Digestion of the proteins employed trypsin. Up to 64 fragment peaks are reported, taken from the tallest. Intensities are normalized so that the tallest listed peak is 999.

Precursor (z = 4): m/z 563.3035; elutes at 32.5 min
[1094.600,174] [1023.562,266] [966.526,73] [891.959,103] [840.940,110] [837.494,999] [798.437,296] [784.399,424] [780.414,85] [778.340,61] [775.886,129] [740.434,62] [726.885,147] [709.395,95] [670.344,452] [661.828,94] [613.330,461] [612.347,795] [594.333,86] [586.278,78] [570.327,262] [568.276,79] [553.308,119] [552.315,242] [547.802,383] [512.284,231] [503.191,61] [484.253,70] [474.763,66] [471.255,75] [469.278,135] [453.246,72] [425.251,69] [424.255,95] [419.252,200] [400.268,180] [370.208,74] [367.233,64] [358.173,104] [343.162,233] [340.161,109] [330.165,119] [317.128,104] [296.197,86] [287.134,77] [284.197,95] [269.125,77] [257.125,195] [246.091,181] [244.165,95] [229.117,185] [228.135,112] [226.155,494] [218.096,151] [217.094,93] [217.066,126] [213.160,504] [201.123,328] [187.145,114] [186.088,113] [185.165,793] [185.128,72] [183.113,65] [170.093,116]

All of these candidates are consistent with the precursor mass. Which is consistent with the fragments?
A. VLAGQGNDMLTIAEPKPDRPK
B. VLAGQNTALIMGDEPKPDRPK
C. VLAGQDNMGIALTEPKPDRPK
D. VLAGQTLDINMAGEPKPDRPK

D fits best.

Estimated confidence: high
Fragment matches: 185.128 -> LA internal | 185.165 -> a2 | 186.088 -> GQ internal | 201.123 -> LD-CO internal | 213.160 -> b2 | 218.096 -> NM-CO internal | 226.155 -> y2-H2O | 228.135 -> IN internal | 229.117 -> LD internal | 244.165 -> y2 | 246.091 -> NM internal | 257.125 -> AGQ internal | 269.125 -> GQT-H2O internal | 284.197 -> b3 | 287.134 -> GQT internal | 317.128 -> NMA internal | 330.165 -> TLD internal | 343.162 -> DIN internal | 358.173 -> AGQT internal | 370.208 -> LAGQ internal | 400.268 -> y3 | 419.252 -> y7^2 | 469.278 -> b5 | 474.763 -> y8-H2O^2 | 512.284 -> y9^2 | 547.802 -> y10^2 | 552.315 -> b6-H2O | 570.327 -> b6 | 594.333 -> y5-H2O | 612.347 -> y5 | 661.828 -> y12-NH3^2 | 670.344 -> y12^2 | 726.885 -> y13^2 | 775.886 -> y14-NH3^2 | 784.399 -> y14^2 | 798.437 -> b8 | 837.494 -> y7 | 840.940 -> y15^2 | 1023.562 -> y9 | 1094.600 -> y10